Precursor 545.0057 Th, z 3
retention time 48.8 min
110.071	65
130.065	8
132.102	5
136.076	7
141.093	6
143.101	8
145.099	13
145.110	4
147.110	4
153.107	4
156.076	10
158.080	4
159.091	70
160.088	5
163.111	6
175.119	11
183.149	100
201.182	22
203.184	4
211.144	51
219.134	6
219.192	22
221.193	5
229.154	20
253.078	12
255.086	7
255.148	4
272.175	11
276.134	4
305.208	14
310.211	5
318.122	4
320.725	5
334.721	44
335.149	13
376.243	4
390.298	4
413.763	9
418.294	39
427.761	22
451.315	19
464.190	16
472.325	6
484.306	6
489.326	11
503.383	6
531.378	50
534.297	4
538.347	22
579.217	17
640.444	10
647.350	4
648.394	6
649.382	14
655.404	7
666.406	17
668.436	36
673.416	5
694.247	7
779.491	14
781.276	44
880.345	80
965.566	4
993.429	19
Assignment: [+304.2054]-LLHWIQSK[+304.2054]
Estimated confidence: 0.99
PTMs: an iTRAQ 8-plex tag on the N-terminus and an iTRAQ 8-plex tag on K8
Chemical formula: C63[13C]14H125N19[15N]2O17
Theoretical neutral mass: 1631.9973 Da
Precursor error: -1.2 ppm
Matched intensity: 43%
Cleavages seen: 7 of 7
Taxon: Penaeus vannamei
Precursor neutral mass: 1631.995 Da
Order not fixed by the main ion series: none
Fragment assignments: 451.315 -> y1 +K[+304.2054], 538.347 -> y2 +S, 666.406 -> y3 +Q, 779.491 -> y4 +I, 965.566 -> y5 +W, 418.294 -> b1 +[+304.2054]-L, 531.378 -> b2 +L, 668.436 -> b3 +H, 334.721 -> b3^2+, 427.761 -> b4^2+ +W, 484.306 -> b5^2+ +I, 648.394 -> y3-H2O, 649.382 -> y3-NH3, 390.298 -> a1, 503.383 -> a2, 640.444 -> a3, 110.071 -> H immonium, 159.091 -> W immonium, 305.208 -> whole tag

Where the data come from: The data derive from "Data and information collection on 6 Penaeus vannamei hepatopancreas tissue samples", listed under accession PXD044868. The biological material was derived from Penaeus vannamei. Sample details: material: hepatopancreas; treatment: white spot syndrome virus infection; time: 12 h post infection. Protein digestion was performed with trypsin. The experiment used Q Exactive HF as its mass spectrometer.